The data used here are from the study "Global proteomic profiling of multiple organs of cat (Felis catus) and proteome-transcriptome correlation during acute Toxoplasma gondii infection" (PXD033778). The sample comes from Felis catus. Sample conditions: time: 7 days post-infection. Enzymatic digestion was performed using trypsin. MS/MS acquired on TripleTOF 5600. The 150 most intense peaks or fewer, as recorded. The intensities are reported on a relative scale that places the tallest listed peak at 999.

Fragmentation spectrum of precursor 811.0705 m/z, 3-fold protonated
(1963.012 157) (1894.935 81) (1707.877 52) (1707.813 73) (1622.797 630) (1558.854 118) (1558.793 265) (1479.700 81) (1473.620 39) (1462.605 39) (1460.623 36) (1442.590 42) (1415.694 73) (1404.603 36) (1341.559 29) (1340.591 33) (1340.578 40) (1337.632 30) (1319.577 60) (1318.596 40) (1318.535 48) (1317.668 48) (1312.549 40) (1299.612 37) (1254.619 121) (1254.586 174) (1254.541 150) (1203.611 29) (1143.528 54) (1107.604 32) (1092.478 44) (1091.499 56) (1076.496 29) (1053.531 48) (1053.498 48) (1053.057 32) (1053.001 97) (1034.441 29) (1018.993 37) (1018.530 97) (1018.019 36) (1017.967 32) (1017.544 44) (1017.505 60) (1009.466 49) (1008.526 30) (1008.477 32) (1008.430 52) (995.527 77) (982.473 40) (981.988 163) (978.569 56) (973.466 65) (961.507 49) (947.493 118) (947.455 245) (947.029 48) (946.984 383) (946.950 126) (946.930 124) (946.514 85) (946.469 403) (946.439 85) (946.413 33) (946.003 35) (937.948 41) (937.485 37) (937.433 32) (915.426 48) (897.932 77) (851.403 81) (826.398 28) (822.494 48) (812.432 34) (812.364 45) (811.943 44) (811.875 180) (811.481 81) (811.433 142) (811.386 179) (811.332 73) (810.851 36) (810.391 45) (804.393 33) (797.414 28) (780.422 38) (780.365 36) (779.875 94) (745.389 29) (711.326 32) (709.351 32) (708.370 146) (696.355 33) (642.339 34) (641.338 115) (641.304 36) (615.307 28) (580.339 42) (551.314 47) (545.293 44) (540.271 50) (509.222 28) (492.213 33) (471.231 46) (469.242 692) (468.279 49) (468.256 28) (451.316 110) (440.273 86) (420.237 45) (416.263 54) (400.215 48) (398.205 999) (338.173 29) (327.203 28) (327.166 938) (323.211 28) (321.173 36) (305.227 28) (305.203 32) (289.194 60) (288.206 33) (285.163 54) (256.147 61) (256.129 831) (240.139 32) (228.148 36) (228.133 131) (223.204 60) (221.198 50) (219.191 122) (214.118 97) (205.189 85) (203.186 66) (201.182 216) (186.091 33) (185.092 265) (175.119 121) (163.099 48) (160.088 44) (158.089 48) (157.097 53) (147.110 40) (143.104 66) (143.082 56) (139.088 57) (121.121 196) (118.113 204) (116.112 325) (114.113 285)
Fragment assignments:
y1+	451.316
y4+	822.494
y12++	797.414
y15++	897.932
y16++	946.469
y17++	981.988
y18++	1017.505
b2+	185.092
b3+	256.129
b4+	327.166
b5+	398.205
b6+	469.242
b7+	540.271
b14+	1009.466
y16-NH3++	937.948
y17-NH3++	973.466
a2+	157.097
a3+	228.133
AA internal	143.082
AAA internal	214.118
reporter ion	114.113
reporter ion	116.112
reporter ion	118.113
reporter ion	121.121
Interpretation: [Acetyl]-AAAAAAAPSGGGGGGEEERLEEK[iTRAQ8plex]
Match probability: 99%
Runners-up: n/a
Elemental formula: C93[13C]7H163N30[15N]O39; Calculated mass: 2430.1930 Da; Precursor mass error: -1.4 ppm; Intensity explained: 41%; Backbone bonds with an ion: 11 of 22; Protein: Methyl-CpG-binding protein 2 (MECP2, A0ABI7VSL7); Position in protein: 2-24; Protein's organism: Felis catus; Observed mass: 2430.190 Da